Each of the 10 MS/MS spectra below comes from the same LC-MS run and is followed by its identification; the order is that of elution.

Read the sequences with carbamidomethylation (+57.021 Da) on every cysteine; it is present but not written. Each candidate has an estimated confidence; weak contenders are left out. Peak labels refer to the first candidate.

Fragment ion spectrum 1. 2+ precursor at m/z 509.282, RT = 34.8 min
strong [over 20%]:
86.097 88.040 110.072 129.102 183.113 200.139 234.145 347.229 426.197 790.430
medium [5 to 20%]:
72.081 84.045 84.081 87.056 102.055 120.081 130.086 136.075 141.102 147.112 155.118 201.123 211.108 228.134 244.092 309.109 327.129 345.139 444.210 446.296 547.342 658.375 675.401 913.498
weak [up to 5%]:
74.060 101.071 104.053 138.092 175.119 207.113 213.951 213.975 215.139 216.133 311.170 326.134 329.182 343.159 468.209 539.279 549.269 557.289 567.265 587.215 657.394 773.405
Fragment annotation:
147.112 → y1 +K
234.145 → y2 +S
347.229 → y3 +I
446.296 → y4 +V
547.342 → y5 +T
675.401 → y6 +Q
790.430 → y7 +D
228.134 → b2 +NL
343.159 → b3 +D
129.102 → y1-18
130.086 → y1-17
216.133 → y2-18
215.139 → y4-17^2
657.394 → y6-18
658.375 → y6-17
773.405 → y7-17
211.108 → b2-17
326.134 → b3-17
87.056 → a1
200.139 → a2
183.113 → int TV-18
201.123 → int TV
244.092 → int DQ
311.170 → int QTV-18
327.129 → int DQT-18
329.182 → int QTV
345.139 → int DQT
444.210 → int DQTV
72.081 → imm(V)
74.060 → imm(T)
84.045 → imm(Q-17)
84.081 → imm(K-17)
86.097 → imm(L/I)
88.040 → imm(D)
101.071 → imm(Q)
Shortlist:
- NLDQTVISK, very high, 99%

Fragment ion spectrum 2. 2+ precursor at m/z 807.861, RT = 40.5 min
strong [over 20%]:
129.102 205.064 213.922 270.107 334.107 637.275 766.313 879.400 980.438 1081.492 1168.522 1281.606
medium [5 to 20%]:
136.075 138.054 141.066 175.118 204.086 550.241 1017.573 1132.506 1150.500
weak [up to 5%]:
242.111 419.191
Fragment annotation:
175.118 → y1 +R
550.241 → y4 +CTN
637.275 → y5 +S
766.313 → y6 +E
879.400 → y7 +L
980.438 → y8 +T
1081.492 → y9 +T
1168.522 → y10 +S
1281.606 → y11 +I
205.064 → b2 +M[Oxidation]G
334.107 → b3 +E
141.066 → b2-64
270.107 → b3-64
Shortlist:
- M[Oxidation]GEISTTLESCTNR, very high, 99%

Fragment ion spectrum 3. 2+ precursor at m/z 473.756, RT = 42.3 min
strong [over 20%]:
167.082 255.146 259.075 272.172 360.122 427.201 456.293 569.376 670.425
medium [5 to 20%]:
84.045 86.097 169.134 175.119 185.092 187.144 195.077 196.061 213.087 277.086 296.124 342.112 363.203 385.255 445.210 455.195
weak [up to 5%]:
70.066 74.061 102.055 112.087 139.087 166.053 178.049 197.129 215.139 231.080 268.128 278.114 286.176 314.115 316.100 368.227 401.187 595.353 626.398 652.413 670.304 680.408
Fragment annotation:
175.119 → y1 +R
272.172 → y2 +P
385.255 → y3 +I
456.293 → y4 +A
569.376 → y5 +I
670.425 → y6 +T
277.086 → b2 +EM[Oxidation]
255.146 → y2-17
368.227 → y3-17
652.413 → y6-18
213.087 → b2-64
259.075 → b2-18
360.122 → b3-18
102.055 → a1
187.144 → int TI-28
197.129 → int TI-18
215.139 → int TI
286.176 → int TIA
70.066 → imm(P)
74.061 → imm(T)
84.045 → imm(E-18)
86.097 → imm(L/I)
112.087 → imm(R-17)
Shortlist:
- EM[Oxidation]TIAIPR, very high, 99%

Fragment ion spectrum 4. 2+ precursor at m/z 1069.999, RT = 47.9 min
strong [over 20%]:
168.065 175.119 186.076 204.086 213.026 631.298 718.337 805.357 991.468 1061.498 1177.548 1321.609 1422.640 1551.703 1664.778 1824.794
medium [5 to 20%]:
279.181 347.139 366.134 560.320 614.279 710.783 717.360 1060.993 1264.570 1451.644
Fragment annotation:
175.119 → y1 +R
631.298 → y5
718.337 → y6 +S
805.357 → y7 +S
991.468 → y9 +SV
1177.548 → y10 +W
1264.570 → y11 +S
1321.609 → y12 +G
1422.640 → y13 +T
1551.703 → y14 +E
1664.778 → y15 +L
1824.794 → y16 +C
717.360 → b6
614.279 → y5-17
1060.993 → prec-18^2
1061.498 → prec-17^2
347.139 → int SVC
Shortlist:
- KSVCLETGSWSVSSPACQR, very high, 99%

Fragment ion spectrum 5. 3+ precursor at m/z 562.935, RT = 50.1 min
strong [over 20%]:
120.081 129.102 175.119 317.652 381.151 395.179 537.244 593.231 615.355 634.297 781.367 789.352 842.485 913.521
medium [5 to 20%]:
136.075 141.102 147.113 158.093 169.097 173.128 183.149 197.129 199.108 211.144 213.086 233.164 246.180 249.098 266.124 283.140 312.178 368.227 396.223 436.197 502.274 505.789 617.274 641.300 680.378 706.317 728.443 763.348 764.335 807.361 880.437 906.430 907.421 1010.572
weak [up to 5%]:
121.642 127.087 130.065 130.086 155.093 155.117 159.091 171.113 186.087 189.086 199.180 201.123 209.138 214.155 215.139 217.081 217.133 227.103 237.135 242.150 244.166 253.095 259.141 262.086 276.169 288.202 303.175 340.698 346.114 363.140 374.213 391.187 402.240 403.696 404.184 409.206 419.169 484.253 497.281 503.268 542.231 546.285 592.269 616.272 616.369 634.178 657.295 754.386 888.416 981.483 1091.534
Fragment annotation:
175.119 → y1 +R
276.169 → y2 +T
436.197 → y3 +C
537.244 → y4 +T
634.297 → y5 +P
317.652 → y5^2
781.367 → y6 +F
391.187 → y6^2
880.437 → y7 +V
981.483 → y8 +T
266.124 → b2 +HQ
381.151 → b3 +D
593.231 → b5 +PD
706.317 → b6 +I
807.361 → b7 +T
404.184 → b7^2
906.430 → b8 +V
158.093 → y1-17
259.141 → y2-17
419.169 → y3-17
617.274 → y5-17
763.348 → y6-18
764.335 → y6-17
249.098 → b2-17
363.140 → b3-18
789.352 → b7-18
395.179 → b7-18^2
888.416 → b8-18
171.113 → int PT-28
173.128 → int TV-28
197.129 → int IT-18
199.108 → int PT
201.123 → int TV
213.086 → int DP
215.139 → int IT
262.086 → int TC
120.081 → imm(F)
Shortlist:
- HQDPDITVFPTCTR, very high, 99%

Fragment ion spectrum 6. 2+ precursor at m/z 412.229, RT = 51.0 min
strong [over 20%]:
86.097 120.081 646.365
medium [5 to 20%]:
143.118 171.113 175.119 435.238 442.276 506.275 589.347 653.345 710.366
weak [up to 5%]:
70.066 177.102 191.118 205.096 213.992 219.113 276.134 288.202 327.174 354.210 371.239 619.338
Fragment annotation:
175.119 → y1 +R
288.202 → y2 +L
435.238 → y3 +M[Oxidation]
506.275 → y4 +A
653.345 → y5 +F
327.174 → y5^2
710.366 → y6 +G
171.113 → b2 +LG
371.239 → y3-64
442.276 → y4-64
589.347 → y5-64
646.365 → y6-64
143.118 → a2
177.102 → int GF-28
191.118 → int FA-28
205.096 → int GF
219.113 → int FA
276.134 → int GFA
86.097 → imm(L/I)
120.081 → imm(F)
Shortlist:
- LGFAM[Oxidation]LR, very high, 99%

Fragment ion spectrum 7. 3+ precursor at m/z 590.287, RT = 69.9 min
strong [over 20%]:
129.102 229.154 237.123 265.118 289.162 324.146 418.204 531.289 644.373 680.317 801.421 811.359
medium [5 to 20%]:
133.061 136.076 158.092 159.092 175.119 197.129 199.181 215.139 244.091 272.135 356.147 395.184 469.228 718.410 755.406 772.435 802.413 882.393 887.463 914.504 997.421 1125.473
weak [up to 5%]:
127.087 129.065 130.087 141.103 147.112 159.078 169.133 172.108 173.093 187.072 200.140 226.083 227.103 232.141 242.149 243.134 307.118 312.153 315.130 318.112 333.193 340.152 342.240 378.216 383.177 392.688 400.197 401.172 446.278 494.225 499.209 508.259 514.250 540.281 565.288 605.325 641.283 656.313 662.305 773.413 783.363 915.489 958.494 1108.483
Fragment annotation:
175.119 → y1 +R
232.141 → y2 +G
289.162 → y3 +G
418.204 → y4 +E
531.289 → y5 +I
644.373 → y6 +I
772.435 → y7 +Q
887.463 → y8 +D
958.494 → y9 +A
324.146 → b2 +WH
395.184 → b3 +A
565.288 → b5 +GL
680.317 → b6 +D
811.359 → b7 +M
882.393 → b8 +A
997.421 → b9 +D
499.209 → b9^2
1125.473 → b10 +Q
158.092 → y1-17
272.135 → y3-17
400.197 → y4-18
755.406 → y7-17
783.363 → y15-17^2
662.305 → b6-18
129.065 → int AG
159.078 → int AD-28
187.072 → int AD
215.139 → int IE-28
242.149 → int QI
243.134 → int IE
244.091 → int DQ
315.130 → int ADQ
318.112 → int DMA
159.092 → imm(W)
Shortlist:
- WHAGLDMADQIIEGGR, very high, 99%

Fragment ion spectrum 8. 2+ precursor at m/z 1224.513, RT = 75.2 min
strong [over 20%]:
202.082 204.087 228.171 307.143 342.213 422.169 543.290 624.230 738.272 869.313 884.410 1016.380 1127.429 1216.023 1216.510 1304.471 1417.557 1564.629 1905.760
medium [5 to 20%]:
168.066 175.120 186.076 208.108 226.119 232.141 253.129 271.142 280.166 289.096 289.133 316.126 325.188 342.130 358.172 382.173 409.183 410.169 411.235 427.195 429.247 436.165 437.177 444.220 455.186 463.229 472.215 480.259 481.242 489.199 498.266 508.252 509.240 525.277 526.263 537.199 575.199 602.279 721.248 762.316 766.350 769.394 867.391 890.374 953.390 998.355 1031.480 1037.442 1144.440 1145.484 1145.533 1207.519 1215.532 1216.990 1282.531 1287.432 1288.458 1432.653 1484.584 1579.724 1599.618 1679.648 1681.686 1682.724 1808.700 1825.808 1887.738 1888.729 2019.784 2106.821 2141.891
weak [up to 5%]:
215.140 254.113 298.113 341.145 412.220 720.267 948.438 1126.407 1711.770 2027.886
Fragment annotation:
307.143 → y2 +CK
422.169 → y3 +D
537.199 → y4 +D
624.230 → y5 +S
738.272 → y6 +N
869.313 → y7 +M
1016.380 → y8 +F
1144.440 → y9 +Q
1304.471 → y10 +C
1417.557 → y11 +L
1564.629 → y12 +F
1679.648 → y13 +D
1808.700 → y14 +E
1905.760 → y15 +P
2019.784 → y16 +N
2106.821 → y17 +S
228.171 → b2 +VK
342.213 → b3 +N
429.247 → b4 +S
543.290 → b5 +N
884.410 → b8 +PED
1031.480 → b9 +F
1432.653 → b12 +LCQ
1579.724 → b13 +F
2141.891 → b18
289.133 → y2-18
720.267 → y6-18
721.248 → y6-17
1887.738 → y15-18
1888.729 → y15-17
325.188 → b3-17
411.235 → b4-18
412.220 → b4-17
525.277 → b5-18
526.263 → b5-17
867.391 → b8-17
202.082 → int NS
289.096 → int CQ
298.113 → int NSN-18
316.126 → int NSN
341.145 → int NPE
342.130 → int PED
436.165 → int CQF
444.220 → int KNSN
489.199 → int PEDF
602.279 → int PEDFL
762.316 → int PEDFLC
Shortlist:
- VKNSNPEDFLCQFMNSDDCK, very high, 99%

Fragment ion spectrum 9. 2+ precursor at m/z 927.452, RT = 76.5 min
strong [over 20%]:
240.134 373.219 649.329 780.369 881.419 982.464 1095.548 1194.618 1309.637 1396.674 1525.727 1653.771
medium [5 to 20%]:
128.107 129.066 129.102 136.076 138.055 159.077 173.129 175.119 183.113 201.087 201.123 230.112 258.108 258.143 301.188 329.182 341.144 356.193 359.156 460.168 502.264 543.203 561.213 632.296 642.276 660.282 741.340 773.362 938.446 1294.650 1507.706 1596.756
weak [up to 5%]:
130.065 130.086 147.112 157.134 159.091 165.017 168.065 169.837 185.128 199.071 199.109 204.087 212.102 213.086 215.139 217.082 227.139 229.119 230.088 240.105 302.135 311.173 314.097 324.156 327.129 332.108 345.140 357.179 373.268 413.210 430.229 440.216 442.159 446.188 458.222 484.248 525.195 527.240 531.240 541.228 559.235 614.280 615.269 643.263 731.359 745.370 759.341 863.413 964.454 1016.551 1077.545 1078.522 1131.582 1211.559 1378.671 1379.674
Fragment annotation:
175.119 → y1 +R
373.219 → y3 +PT
502.264 → y4 +E
649.329 → y5 +F
780.369 → y6 +M
881.419 → y7 +T
982.464 → y8 +T
1095.548 → y9 +L
1194.618 → y10 +V
1309.637 → y11 +D
1396.674 → y12 +S
1525.727 → y13 +E
1596.756 → y14 +A
1653.771 → y15 +G
201.123 → b2 +VT
258.143 → b3 +G
329.182 → b4 +A
458.222 → b5 +E
660.282 → b7 +SD
356.193 → y3-17
484.248 → y4-18
632.296 → y5-17
863.413 → y7-18
964.454 → y8-18
1077.545 → y9-18
1078.522 → y9-17
1378.671 → y12-18
1507.706 → y13-18
183.113 → b2-18
240.134 → b3-18
311.173 → b4-18
440.216 → b5-18
527.240 → b6-18
642.276 → b7-18
741.340 → b8-18
173.129 → a2
301.188 → a4
430.229 → a5
129.066 → int GA
159.077 → int TG
199.071 → int ES-18
199.109 → int PT
201.087 → int AE
212.102 → int TGA-18
215.139 → int LT
217.082 → int ES
230.112 → int TGA
258.108 → int GAE
302.135 → int SDV
314.097 → int ESD-18
332.108 → int ESD
345.140 → int GAES
359.156 → int TGAE
1379.674 → y12-18 iso1
Shortlist:
- VTGAESDVLTTMFEPTR, very high, 99%

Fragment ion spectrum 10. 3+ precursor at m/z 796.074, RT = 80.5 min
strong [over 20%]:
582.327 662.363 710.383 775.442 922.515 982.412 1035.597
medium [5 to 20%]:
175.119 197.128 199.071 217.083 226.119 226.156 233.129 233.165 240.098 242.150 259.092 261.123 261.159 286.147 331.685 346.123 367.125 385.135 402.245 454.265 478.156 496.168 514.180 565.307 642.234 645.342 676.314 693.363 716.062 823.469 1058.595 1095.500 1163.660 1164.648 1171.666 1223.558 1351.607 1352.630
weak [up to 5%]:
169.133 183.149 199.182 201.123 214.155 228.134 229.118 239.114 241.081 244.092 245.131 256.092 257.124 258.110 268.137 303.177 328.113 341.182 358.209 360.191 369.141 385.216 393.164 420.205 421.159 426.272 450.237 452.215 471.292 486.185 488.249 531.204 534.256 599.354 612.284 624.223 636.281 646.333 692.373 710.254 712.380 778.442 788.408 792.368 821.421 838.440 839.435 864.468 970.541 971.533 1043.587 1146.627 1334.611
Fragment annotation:
175.119 → y1 +R
303.177 → y2 +Q
402.245 → y3 +V
565.307 → y4 +Y
662.363 → y5 +P
331.685 → y5^2
775.442 → y6 +L
922.515 → y7 +F
1035.597 → y8 +I
1163.660 → y9 +Q
582.327 → y9^2
256.092 → b3 +[Gln->pyro-Glu]-QGS
385.135 → b4 +E
514.180 → b5 +E
642.234 → b6 +Q
982.412 → b9 +PKD
1095.500 → b10 +L
1223.558 → b11 +Q
612.284 → b11^2
1351.607 → b12 +Q
676.314 → b12^2
286.147 → y2-17
385.216 → y3-17
645.342 → y5-17
1146.627 → y9-17
864.468 → y14-17^2
367.125 → b4-18
496.168 → b5-18
624.223 → b6-18
486.185 → a5
199.071 → int SE-18
201.123 → int DL-28
214.155 → int LQ-28
217.083 → int SE
226.119 → int QP
226.156 → int PK
228.134 → int VQ
229.118 → int DL
233.129 → int PY-28
233.165 → int IF-28
240.098 → int EQ-18
241.081 → int EE-18
242.150 → int LQ
257.124 → int QQ
258.110 → int EQ
259.092 → int EE
261.123 → int PY
261.159 → int IF
328.113 → int SEE-18
341.182 → int PKD
346.123 → int SEE
360.191 → int PYV
454.265 → int PKDL
488.249 → int PYVQ
710.383 → int PKDLQQ
Shortlist:
- [Gln->pyro-Glu]-QGSEEQPKDLQQIFLPYVQR, very high, 99%

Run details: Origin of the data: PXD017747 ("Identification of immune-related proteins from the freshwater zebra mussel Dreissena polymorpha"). Derived from Dreissena polymorpha. Proteolysis was carried out with trypsin. The measurements were made on Q Exactive HF.